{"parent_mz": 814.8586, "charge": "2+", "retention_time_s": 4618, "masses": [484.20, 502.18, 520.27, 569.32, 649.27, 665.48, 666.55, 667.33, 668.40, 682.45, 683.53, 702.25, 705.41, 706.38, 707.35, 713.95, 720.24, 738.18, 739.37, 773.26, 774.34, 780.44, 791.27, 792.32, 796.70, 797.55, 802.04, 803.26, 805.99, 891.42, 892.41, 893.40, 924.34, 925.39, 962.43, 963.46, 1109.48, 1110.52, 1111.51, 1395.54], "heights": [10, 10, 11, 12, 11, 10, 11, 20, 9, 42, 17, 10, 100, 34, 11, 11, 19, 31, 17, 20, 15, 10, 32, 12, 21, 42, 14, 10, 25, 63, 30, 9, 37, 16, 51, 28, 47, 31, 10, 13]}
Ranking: {"DSSTEFAADPC[Propionamide]SLSK": "unlikely"}
Observed mass: 1627.703 Da
Annotation: 502.18 (b(5)-H2O), 520.27 (b(5)), 649.27 (b(6)-H2O), 667.33 (b(6)), 668.40 (b(6) isotope), 705.41 (y(6)), 706.38 (y(6) isotope), 713.95 (y(13)(2+)), 720.24 (b(7)-H2O), 738.18 (b(7)), 739.37 (b(7) isotope), 791.27 (b(8)-H2O), 792.32 (b(8)-H2O isotope), 805.99 (precursor-H2O(2+)), 891.42 (y(8)), 892.41 (y(8) isotope), 924.34 (b(9)), 925.39 (b(9) isotope), 962.43 (y(9)), 963.46 (y(9) isotope), 1109.48 (y(10)), 1110.52 (y(10) isotope), 1395.54 (b(13))

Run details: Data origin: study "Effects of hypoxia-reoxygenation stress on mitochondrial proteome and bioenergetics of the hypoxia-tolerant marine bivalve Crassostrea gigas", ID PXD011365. The sample material stems from Magallana gigas. Sample conditions: material: gill mitochondria; extract: phosphoprotein-enriched mitochondrial proteins. The sample was digested using trypsin. Tandem mass spectra were obtained by CID. Low-resolution MS/MS; allow 0.5 m/z on fragment masses.